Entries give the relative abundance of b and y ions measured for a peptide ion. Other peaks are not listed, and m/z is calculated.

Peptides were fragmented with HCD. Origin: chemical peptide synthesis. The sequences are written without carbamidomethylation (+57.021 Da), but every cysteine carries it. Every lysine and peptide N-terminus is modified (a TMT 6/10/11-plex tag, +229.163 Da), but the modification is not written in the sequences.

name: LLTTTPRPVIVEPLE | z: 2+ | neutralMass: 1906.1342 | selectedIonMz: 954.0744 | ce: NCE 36
m/z	int %	Ion
148.060	5.0	y1
261.145	26.0	y2
343.254	85.0	b1
358.197	59.0	y3
456.338	46.0	b2
487.240	4.0	y4
506.821	10.0	b7²⁺
555.348	1.0	b8²⁺
557.386	20.0	b3
604.882	8.0	b9²⁺
658.434	12.0	b4
661.424	18.0	b10²⁺
710.958	22.0	b11²⁺
759.481	25.0	b5
775.479	100.0	b12²⁺
824.006	23.0	b13²⁺
880.548	19.0	b14²⁺
895.513	1.0	y8
1012.635	3.0	b7
1051.615	2.0	y9
1148.667	14.0	y10
1208.756	2.0	b9
1249.715	5.0	y11
1321.840	3.0	b10
1350.763	8.0	y12
1420.909	4.0	b11
1451.810	14.0	y13
1549.952	10.0	b12
1564.895	11.0	y14
//

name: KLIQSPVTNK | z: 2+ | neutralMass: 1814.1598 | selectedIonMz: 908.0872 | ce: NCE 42
m/z	int %	Ion
376.276	34.0	y1
490.319	25.0	y2
514.847	8.0	b5²⁺
587.428	100.0	b1
591.366	32.0	y3
612.908	2.0	b7²⁺
690.435	5.0	y4
700.512	52.0	b2
787.488	37.0	y5
813.596	31.0	b3
874.520	18.0	y6
941.655	32.0	b4
1002.578	7.0	y7
1028.687	17.0	b5
1115.662	4.0	y8
1224.808	3.0	b7
1228.746	4.0	y9
//

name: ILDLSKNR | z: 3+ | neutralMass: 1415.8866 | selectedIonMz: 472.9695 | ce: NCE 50
m/z	int %	Ion
175.119	60.0	y1
289.162	11.0	y2
323.714	1.0	y3²⁺
343.254	74.0	b1
367.230	2.0	y4²⁺
423.772	9.0	y5²⁺
456.338	31.0	b2
537.827	2.0	y7²⁺
571.365	100.0	b3
646.420	2.0	y3
684.449	7.0	b4
733.452	3.0	y4
771.481	4.0	b5
846.536	5.0	y5
961.563	3.0	y6
1074.647	2.0	y7
//

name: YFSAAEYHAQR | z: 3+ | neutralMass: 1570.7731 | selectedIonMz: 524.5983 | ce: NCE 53
m/z	int %	Ion
175.119	94.0	y1
256.140	9.0	y4²⁺
303.178	8.0	y2
374.215	43.0	y3
393.234	100.0	b1
473.230	4.0	y8²⁺
511.274	12.0	y4
540.302	54.0	b2
627.334	63.0	b3
674.337	5.0	y5
698.371	25.0	b4
769.408	9.0	b5
898.451	3.0	b6
//

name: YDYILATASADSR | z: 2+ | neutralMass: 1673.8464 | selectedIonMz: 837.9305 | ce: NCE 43
m/z	int %	Ion
175.119	20.0	y1
262.151	100.0	y2
377.178	2.0	y3
393.234	11.0	b1
448.215	1.0	y4
508.260	65.0	b2
535.247	2.0	y5
606.284	3.0	y6
671.324	32.0	b3
707.332	2.0	y7
778.369	3.0	y8
784.408	25.0	b4
891.453	4.0	y9
897.492	8.0	b5
968.529	3.0	b6
1167.600	4.0	y11
1282.627	1.0	y12
//

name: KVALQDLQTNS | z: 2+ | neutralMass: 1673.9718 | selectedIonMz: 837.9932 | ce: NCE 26
m/z	int %	Ion
220.093	4.0	y2
321.140	10.0	y3
449.199	6.0	y4
499.842	11.0	b5²⁺
557.355	88.0	b6²⁺
562.283	2.0	y5
587.428	7.0	b1
613.897	43.0	b7²⁺
677.927	100.0	b8²⁺
686.497	6.0	b2
728.450	46.0	b9²⁺
757.534	5.0	b3
785.472	31.0	b10²⁺
870.618	6.0	b4
998.676	5.0	b5
1113.703	9.0	b6
1226.787	8.0	b7
1354.846	6.0	b8
//

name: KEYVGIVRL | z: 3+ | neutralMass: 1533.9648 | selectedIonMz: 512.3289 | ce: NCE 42
m/z	int %	Ion
132.102	3.0	y1
288.203	4.0	y2
294.218	8.0	b1²⁺
358.739	39.0	b2²⁺
387.271	4.0	y3
440.271	29.0	b3²⁺
489.805	17.0	b4²⁺
500.355	2.0	y4
518.316	100.0	b5²⁺
557.377	13.0	y5
574.858	33.0	b6²⁺
587.428	2.0	b1
624.392	12.0	b7²⁺
656.445	6.0	y6
716.471	1.0	b2
819.509	8.0	y7
879.534	3.0	b3
948.551	5.0	y8
1035.624	5.0	b5
1148.708	2.0	b6
//

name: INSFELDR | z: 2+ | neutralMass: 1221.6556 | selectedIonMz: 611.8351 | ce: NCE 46
m/z	int %	Ion
175.119	100.0	y1
290.146	7.0	y2
343.254	21.0	b1
403.230	14.0	y3
457.297	25.0	b2
532.273	3.0	y4
544.329	41.0	b3
679.341	3.0	y5
691.398	14.0	b4
766.373	4.0	y6
820.440	9.0	b5
880.416	4.0	y7
//

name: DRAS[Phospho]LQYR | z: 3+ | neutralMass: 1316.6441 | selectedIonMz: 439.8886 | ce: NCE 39
m/z	int %	Ion
175.119	100.0	y1
251.153	73.0	b2²⁺
286.671	11.0	b3²⁺
338.182	41.0	y2
345.197	31.0	b1
466.241	64.0	y3
572.335	4.0	b3
579.325	24.0	y4
//

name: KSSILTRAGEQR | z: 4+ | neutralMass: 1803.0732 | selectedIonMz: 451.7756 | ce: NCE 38
m/z	int %	Ion
175.119	82.9	y1
294.218	14.3	b1²⁺
303.178	100.0	y2
337.734	8.6	b2²⁺
358.694	2.9	y6²⁺
381.250	68.6	b3²⁺
415.608	17.1	b7³⁺
432.220	8.6	y3
437.792	82.9	b4²⁺
458.294	17.1	b9³⁺
465.759	5.7	y8²⁺
489.242	34.3	y4
494.334	48.6	b5²⁺
501.308	60.0	b10³⁺
522.301	8.6	y9²⁺
543.994	34.3	b11³⁺
544.858	17.1	b6²⁺
560.279	48.6	y5
565.817	2.9	y10²⁺
609.333	20.0	y11²⁺
//

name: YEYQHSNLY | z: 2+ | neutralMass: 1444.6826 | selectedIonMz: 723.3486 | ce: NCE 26
m/z	int %	Ion
182.081	1.0	y1
295.165	4.0	y2
393.234	2.0	b1
409.208	2.0	y3
475.732	27.0	b5²⁺
496.240	3.0	y4
519.248	37.0	b6²⁺
522.276	8.0	b2
576.270	100.0	b7²⁺
632.812	95.0	b8²⁺
633.299	73.0	y5
685.339	11.0	b3
813.398	57.0	b4
924.421	1.0	y7
950.457	20.0	b5
1037.489	9.0	b6
1151.532	2.0	b7
//

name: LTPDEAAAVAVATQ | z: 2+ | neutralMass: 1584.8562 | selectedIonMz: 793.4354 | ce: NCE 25
m/z	int %	Ion
147.076	72.0	y1
248.124	100.0	y2
319.161	32.0	y3
489.267	16.0	y5
785.424	16.0	b5
856.461	12.0	b6
927.498	24.0	b7
998.536	92.0	b8
1097.604	92.0	b9
1168.641	76.0	b10
1267.710	80.0	b11
1338.747	68.0	b12
//